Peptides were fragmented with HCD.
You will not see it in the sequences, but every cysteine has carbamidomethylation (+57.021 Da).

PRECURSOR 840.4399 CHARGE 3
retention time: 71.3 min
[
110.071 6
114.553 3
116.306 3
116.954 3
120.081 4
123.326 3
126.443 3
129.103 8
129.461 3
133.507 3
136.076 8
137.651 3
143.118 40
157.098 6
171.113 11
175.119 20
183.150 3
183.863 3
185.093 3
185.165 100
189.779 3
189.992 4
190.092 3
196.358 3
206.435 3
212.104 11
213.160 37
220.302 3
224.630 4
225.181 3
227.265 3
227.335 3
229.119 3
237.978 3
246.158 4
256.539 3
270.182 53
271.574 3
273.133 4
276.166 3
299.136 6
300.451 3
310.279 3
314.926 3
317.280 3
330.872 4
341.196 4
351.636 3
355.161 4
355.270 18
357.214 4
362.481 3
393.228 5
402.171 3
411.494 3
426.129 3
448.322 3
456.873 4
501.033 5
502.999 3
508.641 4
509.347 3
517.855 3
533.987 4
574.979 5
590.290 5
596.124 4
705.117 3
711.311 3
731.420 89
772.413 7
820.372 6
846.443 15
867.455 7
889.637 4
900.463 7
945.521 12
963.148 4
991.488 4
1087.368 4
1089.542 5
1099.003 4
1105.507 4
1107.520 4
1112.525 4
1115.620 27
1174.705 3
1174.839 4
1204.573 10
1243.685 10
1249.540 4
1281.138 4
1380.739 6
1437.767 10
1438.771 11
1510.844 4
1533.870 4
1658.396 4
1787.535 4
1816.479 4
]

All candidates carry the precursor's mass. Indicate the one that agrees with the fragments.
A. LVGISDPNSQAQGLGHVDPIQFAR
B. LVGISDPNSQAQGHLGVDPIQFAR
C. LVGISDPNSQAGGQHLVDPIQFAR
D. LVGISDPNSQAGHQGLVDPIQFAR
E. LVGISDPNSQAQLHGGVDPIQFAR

It is D, LVGISDPNSQAGHQGLVDPIQFAR.

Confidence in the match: 0.99
Peak labels: 110.071 Imm-H | 120.081 Imm-F | 129.103 VG-CO internal | 143.118 GI-CO internal | 157.098 VG internal | 171.113 GI internal | 175.119 y1 | 185.165 a2 | 212.104 PN internal | 213.160 b2 | 246.158 y2 | 270.182 b3 | 299.136 PNS internal | 357.214 VGIS internal | 393.228 y3 | 731.420 y6 | 846.443 y7 | 945.521 y8 | 991.488 b20-NH3^2+ | 1115.620 y10 | 1243.685 y11 | 1380.739 y12 | 1437.767 y13 | 1438.771 y13 isotope